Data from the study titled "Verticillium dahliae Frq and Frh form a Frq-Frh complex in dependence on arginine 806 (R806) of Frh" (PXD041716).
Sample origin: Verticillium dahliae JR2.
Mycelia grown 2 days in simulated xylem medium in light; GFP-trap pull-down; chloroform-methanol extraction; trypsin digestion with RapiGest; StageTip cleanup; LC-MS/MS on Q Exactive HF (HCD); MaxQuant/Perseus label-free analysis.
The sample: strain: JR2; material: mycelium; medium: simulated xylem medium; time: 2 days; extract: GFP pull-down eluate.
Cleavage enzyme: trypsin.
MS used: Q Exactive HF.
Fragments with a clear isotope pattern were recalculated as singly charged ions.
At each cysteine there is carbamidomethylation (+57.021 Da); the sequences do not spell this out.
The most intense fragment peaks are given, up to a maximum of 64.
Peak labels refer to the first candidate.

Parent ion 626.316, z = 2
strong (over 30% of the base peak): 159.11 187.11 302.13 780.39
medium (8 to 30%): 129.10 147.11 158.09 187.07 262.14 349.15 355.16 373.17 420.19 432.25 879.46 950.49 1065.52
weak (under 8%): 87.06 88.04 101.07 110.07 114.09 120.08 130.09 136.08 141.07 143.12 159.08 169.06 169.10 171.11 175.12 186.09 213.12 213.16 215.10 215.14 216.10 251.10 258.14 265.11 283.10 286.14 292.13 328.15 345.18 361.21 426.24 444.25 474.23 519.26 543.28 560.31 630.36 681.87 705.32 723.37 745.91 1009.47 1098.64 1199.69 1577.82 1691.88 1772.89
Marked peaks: 147.11 is y1 +K, 262.14 is y2 +D, 361.21 is y3 +V, 432.25 is y4 +A, 560.31 is y5 +Q, 723.37 is y6 +Y, 780.39 is y7 +G, 879.46 is y8 +V, 950.49 is y9 +A, 1065.52 is y10 +D, 187.11 is b2 +SV, 302.13 is b3 +D, 373.17 is b4 +A, 129.10 is y1-18, 130.09 is y1-17, 543.28 is y5-17, 169.10 is b2-18, 355.16 is b4-18, 159.11 is a2, 345.18 is a4, 143.12 is int. AV-28, 159.08 is int. DA-28, 171.11 is int. AV, 187.07 is int. DA, 215.10 is int. VD, 286.14 is int. VDA, 292.13 is int. YQ, 349.15 is int. GYQ, 420.19 is int. GYQA, 88.04 is immonium D, 101.07 is immonium Q, 136.08 is immonium Y
Potential peptides:
- SVDAVGYQAVDK (confidence 99%)
Molecular formula: C54H86N14O20
Calculated monoisotopic mass: 1250.6143 Da
Explained intensity: 80%
Backbone bonds with an ion: 10 of 11